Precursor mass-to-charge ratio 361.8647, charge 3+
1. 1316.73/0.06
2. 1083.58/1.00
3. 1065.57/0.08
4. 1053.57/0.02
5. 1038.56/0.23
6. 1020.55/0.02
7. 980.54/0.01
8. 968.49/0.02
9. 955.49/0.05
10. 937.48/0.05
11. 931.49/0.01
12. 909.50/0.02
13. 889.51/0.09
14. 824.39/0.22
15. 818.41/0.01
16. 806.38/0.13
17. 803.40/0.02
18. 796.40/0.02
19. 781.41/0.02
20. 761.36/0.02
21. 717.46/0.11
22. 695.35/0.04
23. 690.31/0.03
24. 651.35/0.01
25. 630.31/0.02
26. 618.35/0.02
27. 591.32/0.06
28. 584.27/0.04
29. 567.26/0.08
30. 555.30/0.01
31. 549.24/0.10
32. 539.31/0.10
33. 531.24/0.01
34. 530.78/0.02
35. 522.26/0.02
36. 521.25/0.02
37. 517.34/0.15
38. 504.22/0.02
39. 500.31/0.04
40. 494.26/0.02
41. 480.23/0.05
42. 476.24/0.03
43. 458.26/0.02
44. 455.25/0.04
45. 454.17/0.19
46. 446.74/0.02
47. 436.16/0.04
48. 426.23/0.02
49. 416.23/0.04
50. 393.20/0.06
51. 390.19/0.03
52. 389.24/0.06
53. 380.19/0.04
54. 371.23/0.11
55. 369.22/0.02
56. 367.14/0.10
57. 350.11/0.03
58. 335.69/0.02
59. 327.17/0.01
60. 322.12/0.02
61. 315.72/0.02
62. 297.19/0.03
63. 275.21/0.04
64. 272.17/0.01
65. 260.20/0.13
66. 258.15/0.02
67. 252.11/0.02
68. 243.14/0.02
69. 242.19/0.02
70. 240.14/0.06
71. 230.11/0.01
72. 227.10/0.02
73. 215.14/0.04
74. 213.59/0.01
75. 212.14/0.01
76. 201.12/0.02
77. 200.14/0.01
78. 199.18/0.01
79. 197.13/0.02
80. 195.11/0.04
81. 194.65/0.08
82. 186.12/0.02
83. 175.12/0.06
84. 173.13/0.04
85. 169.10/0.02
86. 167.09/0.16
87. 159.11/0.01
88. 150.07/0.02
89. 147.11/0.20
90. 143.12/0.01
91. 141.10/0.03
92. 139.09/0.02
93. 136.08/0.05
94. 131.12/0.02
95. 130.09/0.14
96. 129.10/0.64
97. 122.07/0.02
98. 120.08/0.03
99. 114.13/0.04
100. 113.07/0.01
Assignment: (cam)-HGDSLKEIK - 0.85; or H(cam)GDSLKEIK - 0.05
Mods: carbamidomethylation on the N-terminus
Calculated mass: 1082.5720 Da
Precursor error: +0.2 ppm
Cleavages seen: 8 of 8
Source protein: Keratin, type II cytoskeletal 2 epidermal (KRT2, P35908)
Location: 385-393
Precursor neutral mass: 1082.572 Da
Labelled peaks (top candidate):
precursor+ 1083.58
y1-H2O+ 129.10
b7+ 824.39
y1+ 147.11
b4+ 454.17
a1+ 167.09
y4+ 517.34
y1-NH3+ 130.09
b7-H2O+ 806.38
y2+ 260.20
y6+ 717.46
y3-H2O+ 371.23
b5-H2O+ 549.24
b3+ 367.14
y8+ 889.51
b5+ 567.26
y3+ 389.24
b8+ 937.48
b4-H2O+ 436.16
b6+ 695.35
y4-NH3+ 500.31
a7+ 796.40
y2-H2O+ 242.19
int. SLKE 458.26
b2+ 252.11
y5++ 315.72

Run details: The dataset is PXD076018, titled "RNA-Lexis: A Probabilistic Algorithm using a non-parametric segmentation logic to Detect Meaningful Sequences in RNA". The sample was sourced from Homo sapiens. The digest was prepared with trypsin. Run on Orbitrap Exploris 480. Charge deconvolution was applied to those fragments whose charge was readable.